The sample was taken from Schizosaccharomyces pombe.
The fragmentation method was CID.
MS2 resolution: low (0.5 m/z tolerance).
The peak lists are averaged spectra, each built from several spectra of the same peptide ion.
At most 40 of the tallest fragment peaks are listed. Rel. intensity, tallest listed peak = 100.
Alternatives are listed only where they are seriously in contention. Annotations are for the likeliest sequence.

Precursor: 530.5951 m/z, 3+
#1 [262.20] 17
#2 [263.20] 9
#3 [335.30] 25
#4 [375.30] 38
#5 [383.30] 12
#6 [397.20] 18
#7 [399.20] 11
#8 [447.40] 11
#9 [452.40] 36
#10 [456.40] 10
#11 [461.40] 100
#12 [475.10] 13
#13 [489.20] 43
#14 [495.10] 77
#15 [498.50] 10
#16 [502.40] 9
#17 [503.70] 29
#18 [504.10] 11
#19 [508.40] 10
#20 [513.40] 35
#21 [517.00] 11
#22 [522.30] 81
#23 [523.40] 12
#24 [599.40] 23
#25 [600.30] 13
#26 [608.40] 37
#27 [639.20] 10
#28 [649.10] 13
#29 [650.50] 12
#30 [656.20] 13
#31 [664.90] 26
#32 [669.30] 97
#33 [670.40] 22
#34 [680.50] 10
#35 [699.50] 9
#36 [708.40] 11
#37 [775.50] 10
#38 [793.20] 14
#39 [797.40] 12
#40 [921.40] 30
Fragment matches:
ion	m/z
y2 +SR	262.20
y3 +L	375.30
y4 +F	522.30
y5 +F	669.30
y6 +Q	797.40
y6(2+)	399.20
y8(2+) +DL	513.40
b7	793.20
b7(2+)	397.20
b8 +Q	921.40
b8(2+)	461.40
b10(2+) +FF	608.40
b11(2+) +L	664.90
b12(2+) +S	708.40
b8-18(2+)	452.40
b10-18(2+)	599.40
b12-18(2+)	699.50
y5(2+) or b3-18	335.30
y4 iso1	523.40
y5 iso1	670.40
Putative peptide: NTHPDDLQFFLSR [secure]
Modified residues: none; Bonds covered: 7 of 12; Species: Schizosaccharomyces pombe